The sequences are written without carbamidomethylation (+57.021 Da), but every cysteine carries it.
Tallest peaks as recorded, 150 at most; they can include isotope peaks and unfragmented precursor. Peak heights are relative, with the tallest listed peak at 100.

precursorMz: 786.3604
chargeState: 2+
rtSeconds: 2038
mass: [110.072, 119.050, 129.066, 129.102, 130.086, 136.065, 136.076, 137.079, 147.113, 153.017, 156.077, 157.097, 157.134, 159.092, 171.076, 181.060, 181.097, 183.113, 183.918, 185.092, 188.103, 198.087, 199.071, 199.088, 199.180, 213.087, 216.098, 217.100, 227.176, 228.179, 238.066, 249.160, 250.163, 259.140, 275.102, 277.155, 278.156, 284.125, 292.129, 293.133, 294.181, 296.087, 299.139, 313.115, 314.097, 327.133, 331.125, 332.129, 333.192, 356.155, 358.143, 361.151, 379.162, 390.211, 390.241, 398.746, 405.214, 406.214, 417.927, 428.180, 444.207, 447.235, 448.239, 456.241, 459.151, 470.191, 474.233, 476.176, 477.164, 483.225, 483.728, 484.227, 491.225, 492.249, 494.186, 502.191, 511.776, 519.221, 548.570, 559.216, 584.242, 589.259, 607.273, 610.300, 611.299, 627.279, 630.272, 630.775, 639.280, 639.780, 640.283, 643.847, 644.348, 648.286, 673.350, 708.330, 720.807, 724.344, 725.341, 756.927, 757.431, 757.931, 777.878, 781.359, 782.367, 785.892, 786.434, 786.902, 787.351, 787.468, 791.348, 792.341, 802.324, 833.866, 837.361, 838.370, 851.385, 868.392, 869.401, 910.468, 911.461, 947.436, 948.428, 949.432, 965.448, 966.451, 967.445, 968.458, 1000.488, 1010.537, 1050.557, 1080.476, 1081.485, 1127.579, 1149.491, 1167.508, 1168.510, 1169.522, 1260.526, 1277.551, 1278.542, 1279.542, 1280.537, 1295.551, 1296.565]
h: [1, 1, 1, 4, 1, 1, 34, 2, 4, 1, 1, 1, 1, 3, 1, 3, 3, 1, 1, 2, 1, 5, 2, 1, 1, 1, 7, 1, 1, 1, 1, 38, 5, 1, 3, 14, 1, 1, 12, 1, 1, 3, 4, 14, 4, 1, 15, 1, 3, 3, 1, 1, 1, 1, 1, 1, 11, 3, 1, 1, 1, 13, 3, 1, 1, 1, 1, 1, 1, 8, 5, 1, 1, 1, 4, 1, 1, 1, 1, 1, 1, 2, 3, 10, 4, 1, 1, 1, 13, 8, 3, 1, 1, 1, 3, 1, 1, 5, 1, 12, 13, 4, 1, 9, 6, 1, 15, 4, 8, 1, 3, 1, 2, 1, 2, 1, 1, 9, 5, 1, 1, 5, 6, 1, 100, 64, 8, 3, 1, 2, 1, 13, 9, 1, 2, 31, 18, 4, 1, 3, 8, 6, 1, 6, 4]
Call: LYQSDPSGNYGGWK
Match probability: 99%
Chemical formula: C71H98N18O23
Intensity explained: 80%
Source protein: Proteasome subunit alpha type-4 (PSMA4, P25789)
Residues: 147-160
Neutral mass: 1570.706 Da
Annotation: 129.102 y1-18, 130.086 y1-17, 136.076 immonium Y, 137.079 immonium Y isotope, 147.113 y1, 157.097 int(PS-28), 159.092 immonium W, 185.092 int(PS), 188.103 int(QS-28), 198.087 int(QS-18), 199.088 int(QS-18) isotope, 213.087 int(DP), 216.098 int(QS), 217.100 int(QS) isotope, 249.160 a2, 250.163 a2 isotope, 259.140 b2-18, 277.155 b2, 278.156 b2 isotope, 292.129 int(YQ), 293.133 int(YQ) isotope, 313.115 int(QSD-18), 331.125 int(QSD), 332.129 int(QSD) isotope, 333.192 y2, 356.155 int(PSGN), 361.151 int(YQS-18), 379.162 int(YQS), 390.211 y3, 405.214 b3, 406.214 b3 isotope, 428.180 int(QSDP), 447.235 y4, 448.239 y4 isotope, 474.233 b4-18, 483.225 y9^2, 483.728 y9^2 isotope, 484.227 y9^2 2nd isotope, 492.249 b4, 494.186 int(YQSD), 519.221 int(PSGNY), 589.259 b5-18, 607.273 b5, 610.300 y5, 611.299 y5 isotope, 639.280 y12-18^2, 639.780 y12-18^2 isotope, 640.283 y12-18^2 2nd isotope, 648.286 y12^2, 720.807 y13-18^2, 724.344 y6, 781.359 y7, 782.367 y7 isotope, 791.348 b7, 868.392 y8, 869.401 y8 isotope, 947.436 y9-18, 948.428 y9-17, 949.432 y9-17 isotope, 965.448 y9, 966.451 y9 isotope, 1080.476 y10, 1081.485 y10 isotope, 1149.491 y11-18, 1167.508 y11, 1168.510 y11 isotope, 1169.522 y11 2nd isotope, 1277.551 y12-18, 1278.542 y12-17, 1279.542 y12-17 isotope, 1280.537 y12-17 2nd isotope, 1295.551 y12, 1296.565 y12 isotope

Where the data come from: The sample comes from Homo sapiens. Fragmentation mode: HCD.